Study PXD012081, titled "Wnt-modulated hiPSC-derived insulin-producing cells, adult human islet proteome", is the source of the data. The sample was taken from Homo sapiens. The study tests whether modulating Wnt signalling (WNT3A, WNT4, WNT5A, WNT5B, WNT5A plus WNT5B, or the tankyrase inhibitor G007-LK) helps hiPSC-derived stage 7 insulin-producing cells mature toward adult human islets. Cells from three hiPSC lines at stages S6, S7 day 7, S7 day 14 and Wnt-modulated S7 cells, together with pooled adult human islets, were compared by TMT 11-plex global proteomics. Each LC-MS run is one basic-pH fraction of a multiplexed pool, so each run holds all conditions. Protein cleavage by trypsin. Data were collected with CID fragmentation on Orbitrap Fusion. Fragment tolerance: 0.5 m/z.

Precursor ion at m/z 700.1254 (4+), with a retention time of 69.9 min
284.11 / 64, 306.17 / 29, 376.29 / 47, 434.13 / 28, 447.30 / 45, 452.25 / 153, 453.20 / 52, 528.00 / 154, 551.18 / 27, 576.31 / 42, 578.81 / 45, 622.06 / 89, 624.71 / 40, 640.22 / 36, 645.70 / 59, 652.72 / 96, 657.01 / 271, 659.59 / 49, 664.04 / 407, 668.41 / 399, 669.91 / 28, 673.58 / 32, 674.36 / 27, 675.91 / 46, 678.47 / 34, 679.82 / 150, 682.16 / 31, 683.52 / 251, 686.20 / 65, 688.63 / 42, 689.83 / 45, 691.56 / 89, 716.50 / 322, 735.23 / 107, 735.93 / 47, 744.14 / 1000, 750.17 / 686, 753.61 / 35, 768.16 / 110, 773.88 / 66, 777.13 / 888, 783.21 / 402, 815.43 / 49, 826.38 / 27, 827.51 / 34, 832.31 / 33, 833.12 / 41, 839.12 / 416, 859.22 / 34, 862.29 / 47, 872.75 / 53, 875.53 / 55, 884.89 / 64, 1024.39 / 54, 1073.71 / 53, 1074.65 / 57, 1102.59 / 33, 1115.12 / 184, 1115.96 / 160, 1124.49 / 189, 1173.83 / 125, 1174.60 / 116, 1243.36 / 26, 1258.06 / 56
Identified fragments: {"b18³⁺": 750.17, "b21³⁺": 839.12, "b19³⁺": 783.21, "b17³⁺": 716.50, "b18²⁺": 1124.49, "b18-H2O²⁺": 1115.12, "b7²⁺": 528.00, "y4": 452.25, "b19²⁺": 1173.83, "y19³⁺": 691.56, "b14³⁺": 622.06, "y2": 284.11, "y16²⁺": 872.75, "b17²⁺": 1073.71, "y4 iso1": 453.20, "y7²⁺": 376.29, "y5": 551.18}
Candidate: [TMT6plex]-DRPQNVDISRPPEEALVTVPAHQ
Confidence: 0.99
PTMs: a TMT 6/10/11-plex tag on the N-terminus | Intensity explained: 36% | Bonds covered: 8 of 22 | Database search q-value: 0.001 | Protein match: 6-phosphofructo-2-kinase/fructose-2,6-bisphosphatase 4 (PFKFB4, Q16877) | Position in protein: 447-469 | Observed mass: 2796.472 Da | Residues the ladder does not order: D1-Q4, N5-D7, I8-E14, A15-L16, P20-A21, H22-Q23